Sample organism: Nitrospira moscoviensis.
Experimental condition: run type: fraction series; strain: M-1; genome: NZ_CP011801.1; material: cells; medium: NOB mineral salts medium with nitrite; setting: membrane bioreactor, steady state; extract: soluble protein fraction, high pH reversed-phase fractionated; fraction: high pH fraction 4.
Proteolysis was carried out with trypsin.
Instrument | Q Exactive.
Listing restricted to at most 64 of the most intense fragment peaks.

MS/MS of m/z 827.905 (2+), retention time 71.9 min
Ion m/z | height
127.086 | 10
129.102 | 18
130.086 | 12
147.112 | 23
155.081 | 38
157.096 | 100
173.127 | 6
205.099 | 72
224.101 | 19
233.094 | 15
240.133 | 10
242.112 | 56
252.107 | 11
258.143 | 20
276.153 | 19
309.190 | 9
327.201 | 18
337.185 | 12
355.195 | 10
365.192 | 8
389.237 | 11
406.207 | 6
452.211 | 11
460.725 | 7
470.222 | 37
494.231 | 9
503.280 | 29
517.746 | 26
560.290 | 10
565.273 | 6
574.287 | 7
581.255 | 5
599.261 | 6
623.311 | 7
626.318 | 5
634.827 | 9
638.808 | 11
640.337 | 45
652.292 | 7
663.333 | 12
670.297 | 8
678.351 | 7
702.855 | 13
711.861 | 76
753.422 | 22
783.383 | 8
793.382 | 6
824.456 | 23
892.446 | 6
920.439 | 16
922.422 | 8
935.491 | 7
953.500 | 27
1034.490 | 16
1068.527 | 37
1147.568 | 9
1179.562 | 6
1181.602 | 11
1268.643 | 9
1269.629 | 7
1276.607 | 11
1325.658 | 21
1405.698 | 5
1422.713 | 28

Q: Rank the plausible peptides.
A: TMPGSLDEALHNLEK (0.99)

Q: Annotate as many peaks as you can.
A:
- y13++, 711.86
- a2, 205.10
- internal PGS, 242.11
- y5, 640.34
- internal PG, 155.08
- internal PGSLD, 470.22
- y9, 1068.53
- y4, 503.28
- y13, 1422.71
- y8, 953.50
- y1, 147.11
- y7, 824.46
- y6, 753.42
- y12, 1325.66
- y2-H2O, 258.14
- y2, 276.15
- internal PGS-H2O, 224.10
- y1-H2O, 129.10
- b2, 233.09
- y13-H2O++, 702.86
- y1-NH3, 130.09
- y12++, 663.33
- y3, 389.24
- internal HN, 252.11
- y10, 1181.60
- internal PG-CO, 127.09
- internal PGSL, 355.20
- y11, 1268.64
- y11++, 634.83
- internal HNLE, 494.23
- internal LHN, 365.19
- y5-NH3, 623.31
- y8-H2O, 935.49
- internal PGSLDE, 599.26
- y13-NH3, 1405.70

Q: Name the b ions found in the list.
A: b2.

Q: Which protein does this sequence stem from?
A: Glutamine synthetase (glnA, A0A0K2G9R8), residues 409 to 423.

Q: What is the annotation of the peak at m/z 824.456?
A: At m/z 824.456 the ion is y7, which denotes the last 7 residues (ALHNLEK), charge 1+.